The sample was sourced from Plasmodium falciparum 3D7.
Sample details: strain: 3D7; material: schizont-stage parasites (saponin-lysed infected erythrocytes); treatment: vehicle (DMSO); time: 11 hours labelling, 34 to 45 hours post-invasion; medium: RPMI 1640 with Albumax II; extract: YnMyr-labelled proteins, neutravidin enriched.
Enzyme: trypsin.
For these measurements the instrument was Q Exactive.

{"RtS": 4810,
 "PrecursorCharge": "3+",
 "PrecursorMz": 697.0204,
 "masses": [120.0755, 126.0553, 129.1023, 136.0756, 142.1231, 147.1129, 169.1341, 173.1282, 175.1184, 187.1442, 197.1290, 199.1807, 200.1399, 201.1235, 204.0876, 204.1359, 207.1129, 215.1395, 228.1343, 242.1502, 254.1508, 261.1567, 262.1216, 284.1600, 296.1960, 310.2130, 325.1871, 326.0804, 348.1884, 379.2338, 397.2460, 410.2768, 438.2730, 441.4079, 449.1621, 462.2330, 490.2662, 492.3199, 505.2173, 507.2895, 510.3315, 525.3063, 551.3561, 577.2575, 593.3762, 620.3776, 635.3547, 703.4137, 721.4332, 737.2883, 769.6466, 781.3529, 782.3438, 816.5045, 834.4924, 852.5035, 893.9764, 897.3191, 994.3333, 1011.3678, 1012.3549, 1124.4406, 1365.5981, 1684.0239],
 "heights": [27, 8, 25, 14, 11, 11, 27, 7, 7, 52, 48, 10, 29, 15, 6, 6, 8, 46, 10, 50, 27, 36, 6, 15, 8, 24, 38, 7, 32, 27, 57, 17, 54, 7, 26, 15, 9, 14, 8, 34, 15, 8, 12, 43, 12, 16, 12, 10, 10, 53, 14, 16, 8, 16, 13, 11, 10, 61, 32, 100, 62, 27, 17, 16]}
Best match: ITLSLPVGALINC[+57.0215]C[+57.0215]DNSGGK
Chance of being right: 99%
Other possibilities: none
Formula: C87H149N25O30S2
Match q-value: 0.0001
From protein: 60S ribosomal protein L23, putative (PF3D7_1331800, Q8IE09)
Residues whose order the peaks leave open: I1-T2, L3-L5, P6-V7, G8-A9
Fragment ions: 129.1023 -> y1-H2O | 147.1129 -> y1 | 173.1282 -> internal-LS-CO | 187.1442 -> a2 | 197.1290 -> b2-H2O | 200.1399 -> internal-IN-CO | 201.1235 -> internal-LS | 204.1359 -> y2 | 215.1395 -> b2 | 228.1343 -> internal-IN | 242.1502 -> internal-GAL | 254.1508 -> internal-PVG | 261.1567 -> y3 | 310.2130 -> b3-H2O | 325.1871 -> internal-PVGA | 348.1884 -> y4 | 397.2460 -> b4-H2O | 438.2730 -> internal-PVGAL | 449.1621 -> y8++ | 462.2330 -> y5 | 510.3315 -> b5-H2O | 551.3561 -> internal-PVGALI | 577.2575 -> y6 | 737.2883 -> y7 | 781.3529 -> y15++ | 834.4924 -> b9-H2O | 852.5035 -> b9 | 897.3191 -> y8 | 994.3333 -> y9-NH3 | 1011.3678 -> y9 | 1124.4406 -> y10 | 1365.5981 -> y13